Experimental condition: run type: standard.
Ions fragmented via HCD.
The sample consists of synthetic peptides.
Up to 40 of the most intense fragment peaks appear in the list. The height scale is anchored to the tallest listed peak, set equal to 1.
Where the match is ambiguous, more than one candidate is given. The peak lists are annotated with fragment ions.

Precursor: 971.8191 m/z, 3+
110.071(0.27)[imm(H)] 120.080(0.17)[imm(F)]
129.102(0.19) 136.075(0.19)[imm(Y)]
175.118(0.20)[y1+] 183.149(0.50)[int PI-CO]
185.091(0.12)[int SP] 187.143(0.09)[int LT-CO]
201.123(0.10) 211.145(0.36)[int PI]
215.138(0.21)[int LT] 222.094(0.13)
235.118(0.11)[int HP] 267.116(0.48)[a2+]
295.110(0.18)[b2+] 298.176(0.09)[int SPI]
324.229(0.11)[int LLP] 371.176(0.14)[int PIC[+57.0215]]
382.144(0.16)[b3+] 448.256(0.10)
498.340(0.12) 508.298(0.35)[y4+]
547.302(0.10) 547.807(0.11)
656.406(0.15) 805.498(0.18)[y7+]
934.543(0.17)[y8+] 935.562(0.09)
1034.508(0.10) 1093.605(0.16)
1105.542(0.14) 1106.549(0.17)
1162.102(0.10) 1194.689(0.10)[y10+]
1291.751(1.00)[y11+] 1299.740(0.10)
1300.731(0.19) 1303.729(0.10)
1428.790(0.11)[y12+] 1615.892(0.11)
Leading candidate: MYSPIC[+57.0215]LTQDEFHPFIEALLPHVR (0.90)
Modified residues: carbamidomethylation on C6
Precursor mass error: +0.0 ppm
Cleavages seen: 9 of 23
Measured neutral mass: 2912.435 Da